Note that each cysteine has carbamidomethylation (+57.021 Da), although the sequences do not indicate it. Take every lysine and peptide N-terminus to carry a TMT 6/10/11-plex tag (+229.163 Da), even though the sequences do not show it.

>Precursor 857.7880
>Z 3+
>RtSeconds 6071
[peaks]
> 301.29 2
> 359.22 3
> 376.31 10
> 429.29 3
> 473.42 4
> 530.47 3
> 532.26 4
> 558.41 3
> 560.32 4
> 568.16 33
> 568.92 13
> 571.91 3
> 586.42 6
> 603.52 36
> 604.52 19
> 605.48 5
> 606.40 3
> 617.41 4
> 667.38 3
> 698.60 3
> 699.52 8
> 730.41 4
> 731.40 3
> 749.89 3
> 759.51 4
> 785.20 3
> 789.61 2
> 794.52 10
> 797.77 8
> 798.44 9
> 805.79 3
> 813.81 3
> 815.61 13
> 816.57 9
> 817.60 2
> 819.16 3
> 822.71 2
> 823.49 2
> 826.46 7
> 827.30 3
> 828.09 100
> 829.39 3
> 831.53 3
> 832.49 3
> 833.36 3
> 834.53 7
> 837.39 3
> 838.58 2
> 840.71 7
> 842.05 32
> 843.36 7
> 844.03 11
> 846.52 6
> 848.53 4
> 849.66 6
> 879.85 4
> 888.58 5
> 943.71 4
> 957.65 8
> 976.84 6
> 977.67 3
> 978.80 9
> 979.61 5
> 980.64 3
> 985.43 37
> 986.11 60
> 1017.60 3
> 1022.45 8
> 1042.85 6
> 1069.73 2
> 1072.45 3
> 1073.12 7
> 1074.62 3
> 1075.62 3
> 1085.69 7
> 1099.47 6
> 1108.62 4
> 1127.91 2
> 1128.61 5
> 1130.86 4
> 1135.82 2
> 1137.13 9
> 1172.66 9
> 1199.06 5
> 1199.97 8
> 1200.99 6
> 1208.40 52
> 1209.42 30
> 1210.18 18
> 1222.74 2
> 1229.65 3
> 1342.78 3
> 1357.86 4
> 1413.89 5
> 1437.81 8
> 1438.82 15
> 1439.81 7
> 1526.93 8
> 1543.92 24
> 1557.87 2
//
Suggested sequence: AQTSLESQFTDRYPDNLK, probability 99%
Formula: C107[13C]8H181N27[15N]2O37 | Mass error: +1.5 ppm | Share of listed intensity explained: 23% | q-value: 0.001 | Measured neutral mass: 2570.342 Da | Order not fixed by the main ion series: E6-Q8, F9-D11, P14-D15, N16-L17
Annotated peaks: [(985.43, "b15^2"), (603.52, "y3"), (568.16, "y7^2"), (604.52, "y3+i"), (815.61, "y5"), (376.31, "y1"), (978.80, "y6"), (798.44, "y5-NH3"), (797.77, "b12^2"), (1437.81, "b11"), (979.61, "y6+i"), (617.41, "b4"), (730.41, "b5"), (1074.62, "b8"), (530.47, "b3"), (429.29, "b2"), (1075.62, "b8+i"), (301.29, "b1")]

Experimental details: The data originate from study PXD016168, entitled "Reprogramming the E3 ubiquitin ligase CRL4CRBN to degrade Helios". The sample was prepared from Homo sapiens. Conditions of this sample: run type: fraction series; strain: Jurkat; material: cells; health: T-cell acute lymphoblastic leukemia cell line; time: 4 hours; tmt channels: vehicle (DMSO) x3, ALV1 1 µM, ALV2 1 µM; fraction: 16. Digestion: trypsin. Mass spectrometer: Orbitrap Fusion Lumos. Fragmentation method: CID. Low-resolution MS/MS; allow 0.5 m/z on fragment masses.